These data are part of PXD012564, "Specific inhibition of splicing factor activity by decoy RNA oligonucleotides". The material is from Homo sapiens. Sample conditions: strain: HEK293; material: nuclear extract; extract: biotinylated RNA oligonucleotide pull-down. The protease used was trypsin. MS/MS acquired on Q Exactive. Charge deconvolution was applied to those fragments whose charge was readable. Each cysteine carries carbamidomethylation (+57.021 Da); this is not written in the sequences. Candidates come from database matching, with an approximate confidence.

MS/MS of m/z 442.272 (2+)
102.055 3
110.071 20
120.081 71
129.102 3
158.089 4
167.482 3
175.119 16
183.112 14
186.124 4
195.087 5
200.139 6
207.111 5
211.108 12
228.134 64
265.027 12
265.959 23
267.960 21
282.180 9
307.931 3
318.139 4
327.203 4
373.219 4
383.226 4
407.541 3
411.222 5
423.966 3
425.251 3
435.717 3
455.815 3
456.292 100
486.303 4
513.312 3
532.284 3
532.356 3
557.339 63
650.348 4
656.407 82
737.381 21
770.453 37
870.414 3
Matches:
1) LNVTPLAR (99%)
PTMs: none
Chemical formula: C39H70N12O11
Calculated mass: 882.5287 Da
Explained intensity: 61%
Cleavages seen: 5 of 7
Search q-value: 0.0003
Protein: Acetyl-CoA acetyltransferase, mitochondrial (ACAT1, P24752)
Organism: Homo sapiens
Precursor neutral mass: 882.529 Da
Assigned peaks: y1 at 175.119; y4 at 456.292; y5 at 557.339; y6 at 656.407; y7 at 770.453; b2 at 228.134; b3 at 327.203; b2-NH3 at 211.108; b4-NH3 at 411.222; a2 at 200.139; int PLA at 282.180; int TPLA at 383.226